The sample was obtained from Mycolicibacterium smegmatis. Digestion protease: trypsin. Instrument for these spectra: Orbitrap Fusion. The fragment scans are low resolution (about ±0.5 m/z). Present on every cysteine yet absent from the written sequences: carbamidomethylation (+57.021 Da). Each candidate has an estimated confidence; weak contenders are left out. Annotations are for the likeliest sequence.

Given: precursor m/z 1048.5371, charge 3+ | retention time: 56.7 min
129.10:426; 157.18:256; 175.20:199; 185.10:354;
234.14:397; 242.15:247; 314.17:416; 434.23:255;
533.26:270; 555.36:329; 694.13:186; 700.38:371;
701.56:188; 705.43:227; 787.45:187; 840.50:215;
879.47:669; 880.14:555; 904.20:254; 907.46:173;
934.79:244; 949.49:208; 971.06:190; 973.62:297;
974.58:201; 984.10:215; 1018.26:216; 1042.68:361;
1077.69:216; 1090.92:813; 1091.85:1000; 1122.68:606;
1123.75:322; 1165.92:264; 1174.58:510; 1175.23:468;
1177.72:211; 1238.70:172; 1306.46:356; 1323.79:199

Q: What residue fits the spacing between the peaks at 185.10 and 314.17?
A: Taking the difference yields 129.07, in agreement with glutamate (E), residue mass 129.04.

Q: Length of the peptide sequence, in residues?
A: Residues: 31.

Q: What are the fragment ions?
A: 234.14: y2+ +SK, 434.23: y4+ +AE, 533.26: y5+ +V, 705.43: y7+ +GD, 1177.72: y12+, 1018.26: y20++, 1174.58: y23++ +PTD, 1238.70: y24++ +K, 1323.79: y26++ +GL, 185.10: b2+ +AI, 314.17: b3+ +E, 555.36: b6+ +LAG, 787.45: b15++, 880.14: b17++ +NA, 984.10: b19++ +HA, 1306.46: b26++, 971.06: b29+++ +VAE, 129.10: y1-H2O+, 157.18: a2+, 904.20: y18++ or b27+++, 1042.68: prec-H2O+++

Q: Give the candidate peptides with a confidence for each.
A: AIELAGLKPTDIDHVNAHATGTNVGDVAESK
Match confidence: very strong